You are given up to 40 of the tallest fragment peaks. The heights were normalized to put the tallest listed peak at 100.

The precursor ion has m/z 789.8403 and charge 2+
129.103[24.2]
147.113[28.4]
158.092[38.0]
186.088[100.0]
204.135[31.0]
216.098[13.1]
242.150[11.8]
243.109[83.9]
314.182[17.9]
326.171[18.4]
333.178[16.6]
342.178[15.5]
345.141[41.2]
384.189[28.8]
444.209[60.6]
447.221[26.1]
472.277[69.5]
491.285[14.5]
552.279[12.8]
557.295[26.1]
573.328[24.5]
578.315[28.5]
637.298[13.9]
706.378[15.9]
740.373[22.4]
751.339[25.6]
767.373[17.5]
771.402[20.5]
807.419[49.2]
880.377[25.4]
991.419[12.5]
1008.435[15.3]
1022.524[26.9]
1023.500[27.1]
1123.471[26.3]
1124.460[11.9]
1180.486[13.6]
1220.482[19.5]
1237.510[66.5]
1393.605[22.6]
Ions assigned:
* 147.113 = y1
* 204.135 = y2
* 333.178 = y3
* 447.221 = y4
* 637.298 = y5
* 751.339 = y6
* 880.377 = y7
* 1008.435 = y8
* 1123.471 = y9
* 1237.510 = y10
* 1393.605 = y12
* 186.088 = b2
* 243.109 = b3
* 342.178 = b4
* 129.103 = y1-H2O
* 991.419 = y8-NH3
* 1220.482 = y10-NH3
* 158.092 = a2
* 314.182 = a4
Peptide candidates:
1. NAGVNDQENW(+3.99)NEGK: good
Mods: oxidation to kynurenine on W10; Elemental formula: C63H95N21O27; Monoisotopic mass: 1577.6706 Da; Precursor error: -2.9 ppm; Matched intensity: 52%; Neutral mass: 1577.666 Da; Order taken from the database: N1-A2

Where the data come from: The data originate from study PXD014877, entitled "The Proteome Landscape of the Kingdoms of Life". Sample conditions: organism: Gallus gallus; fraction: high-pH fraction 7. Enzyme used for proteolysis: trypsin. The instrument in this experiment was Q Exactive; ions were fragmented by HCD.